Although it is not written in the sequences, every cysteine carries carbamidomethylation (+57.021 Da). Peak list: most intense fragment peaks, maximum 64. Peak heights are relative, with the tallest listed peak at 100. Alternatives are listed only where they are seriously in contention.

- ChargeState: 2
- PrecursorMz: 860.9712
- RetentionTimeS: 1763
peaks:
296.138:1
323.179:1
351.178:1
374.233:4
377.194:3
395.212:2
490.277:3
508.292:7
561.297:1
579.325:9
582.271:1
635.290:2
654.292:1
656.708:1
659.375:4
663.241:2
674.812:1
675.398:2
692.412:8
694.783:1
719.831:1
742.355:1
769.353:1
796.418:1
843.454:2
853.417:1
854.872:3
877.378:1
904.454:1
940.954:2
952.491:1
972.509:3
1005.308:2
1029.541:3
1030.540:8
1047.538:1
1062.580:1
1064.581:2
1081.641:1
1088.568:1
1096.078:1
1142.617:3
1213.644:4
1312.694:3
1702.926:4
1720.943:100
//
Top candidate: GHTVIAIGQNAGEVAGVK
Confidence: 90%
Elemental formula: C74H125N23O24 | Intensity explained: 73% | Bond coverage: 7 of 17 | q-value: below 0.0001 | Protein: CoA-binding domain-containing protein (Fjoh_0363, A5FN25) | Organism: Flavobacterium johnsoniae | Observed mass: 1719.928 Da | Order not shown by the fragments: G1-T3, V4-I5, Q9-A11, G12-V14, A15-K18
Marked peaks: 1720.943 -> precursor; 579.325 -> b(6); 692.412 -> b(7); 508.292 -> b(5); 1213.644 -> y(13); 659.375 -> y(7); 374.233 -> y(4); 1142.617 -> y(12); 972.509 -> y(10); 490.277 -> b(5)-H2O; 377.194 -> b(4)-H2O; 1029.541 -> y(11); 1062.580 -> b(11); 296.138 -> b(3)

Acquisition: Species: Flavobacterium johnsoniae. Proteolytic enzyme: trypsin. Measurements were performed with timsTOF Pro as the instrument.